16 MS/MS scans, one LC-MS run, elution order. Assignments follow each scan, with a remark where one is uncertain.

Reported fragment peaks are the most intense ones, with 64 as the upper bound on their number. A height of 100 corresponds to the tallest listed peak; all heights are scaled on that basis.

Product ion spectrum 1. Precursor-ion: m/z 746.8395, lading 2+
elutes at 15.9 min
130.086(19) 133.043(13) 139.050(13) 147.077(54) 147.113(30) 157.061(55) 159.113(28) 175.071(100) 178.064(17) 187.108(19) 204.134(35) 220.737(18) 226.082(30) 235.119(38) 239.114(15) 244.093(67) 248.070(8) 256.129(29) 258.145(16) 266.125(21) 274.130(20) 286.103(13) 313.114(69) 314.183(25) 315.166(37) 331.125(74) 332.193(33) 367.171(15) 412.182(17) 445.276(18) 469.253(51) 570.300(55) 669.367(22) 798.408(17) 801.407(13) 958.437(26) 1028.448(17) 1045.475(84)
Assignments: nothing assigned
Top hit: not identified
Precursor neutral mass: 1491.664 Da

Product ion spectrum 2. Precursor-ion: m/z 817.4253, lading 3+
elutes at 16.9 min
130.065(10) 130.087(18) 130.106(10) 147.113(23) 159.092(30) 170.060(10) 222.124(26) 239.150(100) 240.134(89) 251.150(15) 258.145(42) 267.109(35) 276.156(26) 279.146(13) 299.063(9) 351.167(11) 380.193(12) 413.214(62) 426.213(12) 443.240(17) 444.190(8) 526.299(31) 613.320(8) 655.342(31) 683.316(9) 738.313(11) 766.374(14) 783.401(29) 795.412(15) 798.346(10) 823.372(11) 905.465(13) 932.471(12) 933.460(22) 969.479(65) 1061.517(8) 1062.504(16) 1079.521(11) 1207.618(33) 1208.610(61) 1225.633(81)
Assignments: nothing assigned
Top hit: no peptide assigned
Precursor neutral mass: 2449.254 Da

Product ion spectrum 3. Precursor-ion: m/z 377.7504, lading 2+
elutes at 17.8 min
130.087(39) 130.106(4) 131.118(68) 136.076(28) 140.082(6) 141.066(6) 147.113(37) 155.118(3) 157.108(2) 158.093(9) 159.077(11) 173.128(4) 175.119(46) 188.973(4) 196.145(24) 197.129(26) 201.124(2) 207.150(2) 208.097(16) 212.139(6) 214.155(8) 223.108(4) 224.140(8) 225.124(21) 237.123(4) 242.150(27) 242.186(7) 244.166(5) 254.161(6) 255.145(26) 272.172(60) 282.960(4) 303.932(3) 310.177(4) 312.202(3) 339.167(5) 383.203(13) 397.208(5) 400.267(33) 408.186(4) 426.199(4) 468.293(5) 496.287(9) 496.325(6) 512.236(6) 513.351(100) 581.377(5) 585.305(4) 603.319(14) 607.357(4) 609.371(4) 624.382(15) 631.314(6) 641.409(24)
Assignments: nothing assigned
Top hit: unassigned
Precursor neutral mass: 753.486 Da

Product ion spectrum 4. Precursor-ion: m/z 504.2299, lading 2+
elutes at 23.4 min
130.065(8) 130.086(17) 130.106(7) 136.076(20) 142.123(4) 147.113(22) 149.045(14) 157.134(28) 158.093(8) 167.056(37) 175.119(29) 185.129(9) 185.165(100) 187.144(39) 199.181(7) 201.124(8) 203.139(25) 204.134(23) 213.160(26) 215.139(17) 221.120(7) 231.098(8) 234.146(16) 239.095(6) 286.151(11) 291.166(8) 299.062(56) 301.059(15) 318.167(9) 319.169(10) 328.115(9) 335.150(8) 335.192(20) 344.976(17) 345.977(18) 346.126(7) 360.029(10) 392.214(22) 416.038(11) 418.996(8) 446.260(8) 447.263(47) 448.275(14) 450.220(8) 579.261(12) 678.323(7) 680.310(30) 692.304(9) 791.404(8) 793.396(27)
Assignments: nothing assigned
Top hit: no confident match
Precursor neutral mass: 1006.445 Da

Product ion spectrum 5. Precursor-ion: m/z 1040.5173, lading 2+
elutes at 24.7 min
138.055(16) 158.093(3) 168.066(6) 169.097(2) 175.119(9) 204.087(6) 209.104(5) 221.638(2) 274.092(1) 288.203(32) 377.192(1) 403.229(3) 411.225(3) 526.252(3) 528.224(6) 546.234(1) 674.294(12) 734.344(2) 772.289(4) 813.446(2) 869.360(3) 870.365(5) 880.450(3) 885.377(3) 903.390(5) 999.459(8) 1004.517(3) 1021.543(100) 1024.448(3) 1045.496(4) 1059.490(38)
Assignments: nothing assigned
Top hit: unknown
Precursor neutral mass: 2079.020 Da

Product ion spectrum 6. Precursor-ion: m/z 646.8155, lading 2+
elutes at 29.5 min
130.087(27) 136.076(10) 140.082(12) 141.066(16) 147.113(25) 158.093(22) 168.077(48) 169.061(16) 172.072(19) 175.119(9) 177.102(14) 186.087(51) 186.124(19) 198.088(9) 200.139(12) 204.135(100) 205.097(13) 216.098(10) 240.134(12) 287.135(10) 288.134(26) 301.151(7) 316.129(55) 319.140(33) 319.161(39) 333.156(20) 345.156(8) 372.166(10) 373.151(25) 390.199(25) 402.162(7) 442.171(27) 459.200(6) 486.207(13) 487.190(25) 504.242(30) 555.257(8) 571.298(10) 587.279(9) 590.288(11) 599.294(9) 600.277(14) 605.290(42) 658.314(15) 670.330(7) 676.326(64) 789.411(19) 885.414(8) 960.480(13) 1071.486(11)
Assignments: {"147.11": "y1", "204.14": "y2", "319.16": "y3", "390.20": "y4", "504.24": "y5", "605.29": "y6", "676.33": "y7", "789.41": "y8", "960.48": "y10", "186.09": "b2", "333.16": "b3", "130.09": "y1-NH3", "186.12": "y2-H2O", "301.15": "y3-H2O", "587.28": "y6-H2O", "658.31": "y7-H2O", "168.08": "b2-H2O", "169.06": "b2-NH3", "316.13": "b3-NH3", "372.17": "b4-H2O", "373.15": "b4-NH3", "486.21": "b5-H2O", "487.19": "b5-NH3", "599.29": "b6-H2O", "600.28": "b6-NH3", "670.33": "b7-H2O", "885.41": "b9-H2O", "1071.49": "b11-H2O", "158.09": "a2", "172.07": "internal GN", "177.10": "internal GF-CO", "198.09": "internal TN-H2O", "205.10": "internal GF", "216.10": "internal TN", "287.14": "internal ATN", "319.14": "internal FGN", "402.16": "internal TNAD"}
Top hit: QGFGNIATNADGK (prob. 0.99)
PTMs: none; Intensity explained: 84%; Precursor neutral mass: 1291.616 Da

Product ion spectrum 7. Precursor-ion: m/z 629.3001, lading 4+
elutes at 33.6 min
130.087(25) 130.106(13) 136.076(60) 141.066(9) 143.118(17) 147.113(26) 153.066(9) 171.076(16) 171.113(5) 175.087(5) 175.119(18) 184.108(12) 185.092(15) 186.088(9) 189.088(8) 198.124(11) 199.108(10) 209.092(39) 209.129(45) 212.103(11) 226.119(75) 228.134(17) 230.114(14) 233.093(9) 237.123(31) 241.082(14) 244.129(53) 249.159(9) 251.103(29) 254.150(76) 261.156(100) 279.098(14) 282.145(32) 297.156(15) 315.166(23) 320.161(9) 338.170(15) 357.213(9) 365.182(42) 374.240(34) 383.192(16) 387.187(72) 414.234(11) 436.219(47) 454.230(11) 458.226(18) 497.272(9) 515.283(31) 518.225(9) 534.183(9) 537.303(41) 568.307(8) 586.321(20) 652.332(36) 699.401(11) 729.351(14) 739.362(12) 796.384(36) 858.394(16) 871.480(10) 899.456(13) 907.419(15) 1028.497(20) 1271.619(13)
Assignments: nothing assigned
Top hit: no reliable match
Precursor neutral mass: 2513.171 Da

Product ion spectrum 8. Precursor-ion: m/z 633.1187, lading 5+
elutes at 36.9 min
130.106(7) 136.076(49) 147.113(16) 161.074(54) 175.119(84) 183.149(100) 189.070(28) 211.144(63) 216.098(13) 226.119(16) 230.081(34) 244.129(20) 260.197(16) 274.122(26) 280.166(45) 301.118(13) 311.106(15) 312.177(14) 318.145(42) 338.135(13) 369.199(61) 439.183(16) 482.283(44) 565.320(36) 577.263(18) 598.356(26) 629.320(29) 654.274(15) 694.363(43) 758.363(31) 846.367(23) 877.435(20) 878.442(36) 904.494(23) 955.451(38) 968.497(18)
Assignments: {"175.12": "y1", "312.18": "y2", "369.20": "y3", "482.28": "y4", "629.32": "y5", "758.36": "y6", "968.50": "y8", "189.07": "b2", "846.37": "b8", "565.32": "y5-CH4SO", "694.36": "y6-CH4SO", "161.07": "a2", "439.18": "internal PPED", "654.27": "internal PPEDSQ"}
Top hit: GMEDKDGLKPIIDKPPEDSQPLEM[+15.9949]LGHR (prob. 0.90)
PTMs: oxidation on M24; Intensity explained: 43%; Precursor neutral mass: 3160.557 Da

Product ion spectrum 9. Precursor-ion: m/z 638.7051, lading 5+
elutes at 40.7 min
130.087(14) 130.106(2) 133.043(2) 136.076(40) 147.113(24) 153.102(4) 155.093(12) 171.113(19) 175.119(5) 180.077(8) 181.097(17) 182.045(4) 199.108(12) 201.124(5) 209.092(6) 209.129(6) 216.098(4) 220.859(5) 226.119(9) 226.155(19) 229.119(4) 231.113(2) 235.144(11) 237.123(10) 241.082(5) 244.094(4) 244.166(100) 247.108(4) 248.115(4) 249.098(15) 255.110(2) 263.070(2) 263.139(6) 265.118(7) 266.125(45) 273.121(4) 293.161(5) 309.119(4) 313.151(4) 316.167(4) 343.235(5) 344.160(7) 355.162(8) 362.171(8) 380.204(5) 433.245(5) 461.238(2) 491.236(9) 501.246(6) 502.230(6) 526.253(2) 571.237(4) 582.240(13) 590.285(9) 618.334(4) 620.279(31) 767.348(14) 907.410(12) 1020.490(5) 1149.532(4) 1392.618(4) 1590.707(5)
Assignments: {"147.11": "y1", "244.17": "y2", "266.13": "b2", "491.24": "b4", "620.28": "b5", "767.35": "b6", "130.09": "y1-NH3", "226.16": "y2-H2O", "235.14": "y4-H2O++", "248.12": "b2-H2O", "249.10": "b2-NH3", "171.11": "internal PT-CO", "181.10": "internal PT-H2O", "199.11": "internal PT", "201.12": "internal VE-CO", "216.10": "internal TN", "226.12": "internal QP", "229.12": "internal VE", "237.12": "internal TY-CO", "244.09": "internal NE", "247.11": "internal TY-H2O", "263.14": "internal YV", "265.12": "internal TY", "313.15": "internal PTN", "344.16": "internal PTY-H2O", "355.16": "internal PQE", "362.17": "internal PTY", "461.24": "internal PTYV", "502.23": "internal PQEF", "571.24": "internal PTNEE", "590.29": "internal PTYVE", "133.04": "C(cam) immonium", "136.08": "Y immonium"}
Top hit: HQPQEFPTYVEPTNEEIC[+57.0215]EAFRKDPK (prob. 0.90)
PTMs: carbamidomethylation on C18; Intensity explained: 76%; Precursor neutral mass: 3188.489 Da

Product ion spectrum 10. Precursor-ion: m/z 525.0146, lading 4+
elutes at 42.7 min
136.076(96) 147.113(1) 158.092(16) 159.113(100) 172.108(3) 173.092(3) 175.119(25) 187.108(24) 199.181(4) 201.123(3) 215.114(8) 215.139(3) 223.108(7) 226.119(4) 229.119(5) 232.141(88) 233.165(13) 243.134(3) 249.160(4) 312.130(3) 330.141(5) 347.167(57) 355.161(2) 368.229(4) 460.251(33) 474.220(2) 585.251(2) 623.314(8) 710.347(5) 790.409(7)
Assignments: {"175.12": "y1", "232.14": "y2", "347.17": "y3", "460.25": "y4", "623.31": "y5", "710.35": "y6", "187.11": "b2", "158.09": "y1-NH3", "215.11": "y2-NH3", "330.14": "y3-NH3", "159.11": "a2", "201.12": "internal VE-CO", "215.14": "internal EL-CO", "229.12": "internal VE", "243.13": "internal EL", "474.22": "internal EDKT", "136.08": "Y immonium"}
Top hit: SVEDKTEKELLDSYIDGR (prob. 0.90)
PTMs: none; Intensity explained: 89%; Precursor neutral mass: 2096.029 Da

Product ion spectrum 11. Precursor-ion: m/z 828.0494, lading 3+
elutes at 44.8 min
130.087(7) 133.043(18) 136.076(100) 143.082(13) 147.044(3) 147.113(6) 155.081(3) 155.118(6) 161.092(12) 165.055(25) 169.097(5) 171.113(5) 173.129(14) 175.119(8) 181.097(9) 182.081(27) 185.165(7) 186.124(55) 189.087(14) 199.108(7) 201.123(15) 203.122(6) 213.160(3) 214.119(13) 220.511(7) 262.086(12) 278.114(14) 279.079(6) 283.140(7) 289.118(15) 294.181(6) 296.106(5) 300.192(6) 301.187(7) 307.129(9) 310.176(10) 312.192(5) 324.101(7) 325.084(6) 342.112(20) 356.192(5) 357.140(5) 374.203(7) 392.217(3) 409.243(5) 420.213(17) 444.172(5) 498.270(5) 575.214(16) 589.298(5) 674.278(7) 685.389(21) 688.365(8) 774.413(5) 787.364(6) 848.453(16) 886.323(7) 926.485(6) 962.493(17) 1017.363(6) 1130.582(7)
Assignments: nothing assigned
Top hit: no confident match
Precursor neutral mass: 2481.126 Da

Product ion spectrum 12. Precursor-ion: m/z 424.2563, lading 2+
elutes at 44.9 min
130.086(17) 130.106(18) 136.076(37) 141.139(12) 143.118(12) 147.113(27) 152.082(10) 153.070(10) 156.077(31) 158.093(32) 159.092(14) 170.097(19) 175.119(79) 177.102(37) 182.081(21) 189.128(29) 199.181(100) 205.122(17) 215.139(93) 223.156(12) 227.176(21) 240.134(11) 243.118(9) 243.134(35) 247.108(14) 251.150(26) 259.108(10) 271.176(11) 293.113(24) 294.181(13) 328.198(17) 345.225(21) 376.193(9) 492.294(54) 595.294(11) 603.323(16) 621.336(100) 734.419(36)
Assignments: {"175.12": "y1", "345.23": "y3", "492.29": "y4", "621.34": "y5", "734.42": "y6", "227.18": "b2", "158.09": "y1-NH3", "271.18": "y2-NH3", "328.20": "y3-NH3", "603.32": "y5-H2O", "199.18": "a2", "215.14": "internal LE-CO", "243.13": "internal LE"}
Top hit: LLEFGLR (prob. 0.95)
PTMs: none; Intensity explained: 58%; Precursor neutral mass: 846.498 Da

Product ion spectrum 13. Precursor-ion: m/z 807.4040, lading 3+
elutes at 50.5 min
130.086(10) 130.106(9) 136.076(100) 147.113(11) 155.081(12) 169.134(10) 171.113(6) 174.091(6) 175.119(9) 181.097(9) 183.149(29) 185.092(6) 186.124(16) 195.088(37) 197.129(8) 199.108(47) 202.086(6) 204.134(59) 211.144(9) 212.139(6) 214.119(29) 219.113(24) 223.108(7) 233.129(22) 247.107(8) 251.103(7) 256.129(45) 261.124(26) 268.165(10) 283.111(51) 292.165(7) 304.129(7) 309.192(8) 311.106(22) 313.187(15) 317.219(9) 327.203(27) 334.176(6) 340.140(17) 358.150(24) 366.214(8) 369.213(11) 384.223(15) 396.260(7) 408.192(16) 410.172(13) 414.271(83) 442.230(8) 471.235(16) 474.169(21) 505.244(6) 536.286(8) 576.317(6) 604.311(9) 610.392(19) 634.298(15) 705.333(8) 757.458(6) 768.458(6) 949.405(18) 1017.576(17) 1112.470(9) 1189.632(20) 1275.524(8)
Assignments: nothing assigned
Top hit: unassigned
Precursor neutral mass: 2419.190 Da

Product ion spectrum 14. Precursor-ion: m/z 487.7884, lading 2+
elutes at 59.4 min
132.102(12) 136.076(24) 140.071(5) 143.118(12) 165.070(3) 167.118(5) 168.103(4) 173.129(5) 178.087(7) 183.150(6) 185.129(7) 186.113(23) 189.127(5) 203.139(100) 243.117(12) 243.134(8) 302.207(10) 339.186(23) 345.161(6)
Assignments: nothing assigned
Top hit: no peptide assigned
Precursor neutral mass: 973.562 Da

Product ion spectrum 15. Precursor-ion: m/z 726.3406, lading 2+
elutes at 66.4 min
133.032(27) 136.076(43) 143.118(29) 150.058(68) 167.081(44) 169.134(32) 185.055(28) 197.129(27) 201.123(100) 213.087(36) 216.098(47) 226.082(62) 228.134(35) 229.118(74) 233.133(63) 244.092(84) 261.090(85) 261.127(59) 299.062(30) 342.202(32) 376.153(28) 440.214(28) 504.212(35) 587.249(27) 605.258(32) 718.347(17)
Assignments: {"150.06": "y1", "261.13": "b2", "376.15": "b3", "504.21": "b4", "605.26": "b5", "718.35": "b6", "261.09": "y2-H2O", "197.13": "b2-CH4SO", "440.21": "b4-CH4SO", "587.25": "b5-H2O", "233.13": "a2", "342.20": "internal LLD"}
Top hit: M[+15.9949]LDQTLLDLNEM (prob. 0.90)
PTMs: oxidation on M1; Intensity explained: 43%; Precursor neutral mass: 1450.667 Da

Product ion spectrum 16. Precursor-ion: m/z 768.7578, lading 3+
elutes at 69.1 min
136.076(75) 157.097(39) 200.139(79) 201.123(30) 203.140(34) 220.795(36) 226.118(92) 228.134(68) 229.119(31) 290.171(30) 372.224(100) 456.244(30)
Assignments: {"372.22": "y3", "228.13": "b2", "456.24": "b4", "200.14": "a2", "201.12": "internal LS", "226.12": "internal PQ", "229.12": "internal LD", "136.08": "Y immonium"}
Top hit: NLLDLLSPQPSPGPLNYIPQK (prob. 0.60); else something unlisted (prob. 0.40)
Precursor neutral mass: 2303.252 Da

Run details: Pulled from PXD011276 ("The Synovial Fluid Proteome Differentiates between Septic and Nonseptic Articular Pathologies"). Derived from Equus caballus. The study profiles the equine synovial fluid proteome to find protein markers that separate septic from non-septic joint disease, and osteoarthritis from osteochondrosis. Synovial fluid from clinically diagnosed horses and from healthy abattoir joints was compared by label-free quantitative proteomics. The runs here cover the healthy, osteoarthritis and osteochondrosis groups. Synovial fluid treated with hyaluronidase, low-abundance proteins enriched with ProteoMiner beads, on-bead trypsin digestion with RapiGest; nano-LC C18 2 h gradient, Q Exactive HF positive DDA top12 HCD; Progenesis QI label-free quantification. Recorded for this sample: material: synovial fluid; health: healthy; collection: post mortem, abattoir; extract: ProteoMiner low-abundance protein enrichment, on-bead tryptic digest. Proteolytic enzyme: trypsin.